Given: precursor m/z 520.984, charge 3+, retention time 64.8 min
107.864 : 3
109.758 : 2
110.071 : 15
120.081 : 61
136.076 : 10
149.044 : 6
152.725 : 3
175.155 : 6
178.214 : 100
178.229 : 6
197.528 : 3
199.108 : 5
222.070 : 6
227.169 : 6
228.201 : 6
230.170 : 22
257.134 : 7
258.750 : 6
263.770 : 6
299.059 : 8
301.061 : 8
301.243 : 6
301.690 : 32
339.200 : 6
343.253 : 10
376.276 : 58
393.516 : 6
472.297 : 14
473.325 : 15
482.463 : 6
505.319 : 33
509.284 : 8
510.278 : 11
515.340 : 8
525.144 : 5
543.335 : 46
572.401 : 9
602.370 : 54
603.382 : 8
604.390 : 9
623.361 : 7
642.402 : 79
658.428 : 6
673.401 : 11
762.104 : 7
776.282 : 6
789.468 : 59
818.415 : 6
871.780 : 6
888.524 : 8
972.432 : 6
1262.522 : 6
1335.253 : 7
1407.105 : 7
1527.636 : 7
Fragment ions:
mz,ion
376.28,y1
505.32,y2
602.37,y3
301.69,y3++
673.40,y4
343.25,b1
472.30,b2
543.34,b3
642.40,b4
789.47,b5
888.52,b6
515.34,a3
120.08,imm(F)
230.17,intact tag
Candidate sequences:
* (tmt)-LEAVFVAPEK(tmt) [99%]
Calculated monoisotopic mass: 1559.9329 Da
Share of listed intensity explained: 57%
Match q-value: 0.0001
Protein match: Uveal autoantigen with coiled-coil domains and ankyrin repeats (Uaca, Q8CGB3)
Protein positions: 801-810
Organism: Mus musculus

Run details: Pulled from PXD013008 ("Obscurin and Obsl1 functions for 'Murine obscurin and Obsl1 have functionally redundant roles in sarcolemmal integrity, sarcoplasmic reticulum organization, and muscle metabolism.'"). Taxon: Mus musculus. The sample: run type: fraction series; material: tibialis anterior muscle. The digest was prepared with trypsin. Spectra were acquired by HCD fragmentation; the instrument was LTQ Orbitrap Elite.